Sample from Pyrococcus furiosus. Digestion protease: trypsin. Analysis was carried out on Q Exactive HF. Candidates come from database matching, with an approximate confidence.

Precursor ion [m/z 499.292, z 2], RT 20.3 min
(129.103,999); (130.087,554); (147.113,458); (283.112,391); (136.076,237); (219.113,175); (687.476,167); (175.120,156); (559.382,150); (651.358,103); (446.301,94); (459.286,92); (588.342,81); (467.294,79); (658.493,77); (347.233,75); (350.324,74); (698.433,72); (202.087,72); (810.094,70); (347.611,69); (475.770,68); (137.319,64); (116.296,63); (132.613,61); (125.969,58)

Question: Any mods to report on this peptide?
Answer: Yes, the following: oxidation on M1.

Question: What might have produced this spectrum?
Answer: M[Oxidation]YKIVTVK (0.99)

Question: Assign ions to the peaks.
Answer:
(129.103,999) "y1-H2O"; (130.087,554) "y1-NH3"; (147.113,458) "y1"; (283.112,391) "a2"; (136.076,237) "immonium Y"; (219.113,175) "?"; (687.476,167) "y6"; (175.120,156) "?"; (559.382,150) "y5"; (651.358,103) "b5"; (446.301,94) "y4"; (459.286,92) "?"; (588.342,81) "?"; (467.294,79) "prec-CH4SO++"; (658.493,77) "?"; (347.233,75) "y3"; (350.324,74) "?"; (698.433,72) "?"; (202.087,72) "?"; (810.094,70) "?"; (347.611,69) "?"; (475.770,68) "?"; (137.319,64) "?"; (116.296,63) "?"; (132.613,61) "?"; (125.969,58) "?"

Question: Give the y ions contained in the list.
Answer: y1, y3, y4, y5 and y6.

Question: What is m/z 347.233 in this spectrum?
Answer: The ion y3 accounts for m/z 347.233: the last 3 residues (TVK), charge 1+.

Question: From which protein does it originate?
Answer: DNA-directed RNA polymerase subunit Rpo7 (rpo7, Q8U439), residues 1 to 8.

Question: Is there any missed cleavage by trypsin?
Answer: The sequence shows 1: after K3.